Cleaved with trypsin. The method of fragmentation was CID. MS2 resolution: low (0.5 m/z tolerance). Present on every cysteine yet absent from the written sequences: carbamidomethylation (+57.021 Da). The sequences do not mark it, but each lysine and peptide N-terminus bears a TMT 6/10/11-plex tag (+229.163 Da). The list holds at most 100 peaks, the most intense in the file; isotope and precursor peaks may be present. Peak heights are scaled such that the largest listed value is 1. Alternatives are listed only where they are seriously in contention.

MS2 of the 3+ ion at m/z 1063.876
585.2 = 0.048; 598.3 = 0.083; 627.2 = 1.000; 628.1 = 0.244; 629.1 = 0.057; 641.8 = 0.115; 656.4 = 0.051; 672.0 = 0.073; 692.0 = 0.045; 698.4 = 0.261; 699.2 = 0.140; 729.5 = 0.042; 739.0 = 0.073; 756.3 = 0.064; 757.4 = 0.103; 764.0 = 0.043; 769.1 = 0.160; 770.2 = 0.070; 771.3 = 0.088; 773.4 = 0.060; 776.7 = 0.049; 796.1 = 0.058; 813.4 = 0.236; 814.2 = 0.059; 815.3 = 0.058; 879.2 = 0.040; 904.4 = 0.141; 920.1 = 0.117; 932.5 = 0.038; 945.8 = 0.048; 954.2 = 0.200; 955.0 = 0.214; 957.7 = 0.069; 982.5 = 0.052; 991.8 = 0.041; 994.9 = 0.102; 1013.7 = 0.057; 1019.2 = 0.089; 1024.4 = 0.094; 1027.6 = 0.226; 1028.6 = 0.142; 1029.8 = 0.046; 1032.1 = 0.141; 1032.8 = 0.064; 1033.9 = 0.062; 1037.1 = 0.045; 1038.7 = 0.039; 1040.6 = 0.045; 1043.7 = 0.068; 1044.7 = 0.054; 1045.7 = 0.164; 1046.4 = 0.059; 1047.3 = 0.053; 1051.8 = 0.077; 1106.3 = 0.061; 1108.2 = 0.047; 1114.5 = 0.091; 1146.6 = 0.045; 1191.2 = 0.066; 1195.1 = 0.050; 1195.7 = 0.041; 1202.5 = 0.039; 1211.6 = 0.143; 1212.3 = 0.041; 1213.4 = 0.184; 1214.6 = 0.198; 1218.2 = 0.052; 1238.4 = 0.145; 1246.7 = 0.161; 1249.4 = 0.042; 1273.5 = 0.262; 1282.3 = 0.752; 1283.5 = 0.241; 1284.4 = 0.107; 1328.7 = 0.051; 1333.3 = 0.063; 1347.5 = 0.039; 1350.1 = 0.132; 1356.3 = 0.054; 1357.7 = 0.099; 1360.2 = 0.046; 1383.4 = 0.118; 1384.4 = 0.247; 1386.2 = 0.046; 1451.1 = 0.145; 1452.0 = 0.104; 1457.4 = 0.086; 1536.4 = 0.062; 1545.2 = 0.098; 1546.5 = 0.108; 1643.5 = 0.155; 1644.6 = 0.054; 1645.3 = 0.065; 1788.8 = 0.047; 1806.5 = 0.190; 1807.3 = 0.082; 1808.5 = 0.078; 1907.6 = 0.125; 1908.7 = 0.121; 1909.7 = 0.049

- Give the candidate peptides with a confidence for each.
  1. VSQQELLSVDESVYTPDSDVAAPQINR: 0.99

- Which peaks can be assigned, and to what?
  627.2,y5
628.1,y5 13C
641.8,y12++
672.0,b4
692.0,y13++
698.4,y6
699.2,y6 13C
769.1,y7
770.2,y7 13C
813.4,b13-H2O++
954.2,b15++
1114.5,b8
1195.1,y22++
1213.4,b9
1246.7,b21++
1282.3,y12
1283.5,y12 13C
1383.4,y13
1451.1,b25++
1457.4,b11
1546.5,y14
1643.5,b13
1644.6,b13 13C
1806.5,b14
1807.3,b14 13C
1907.6,b15
1908.7,b15 13C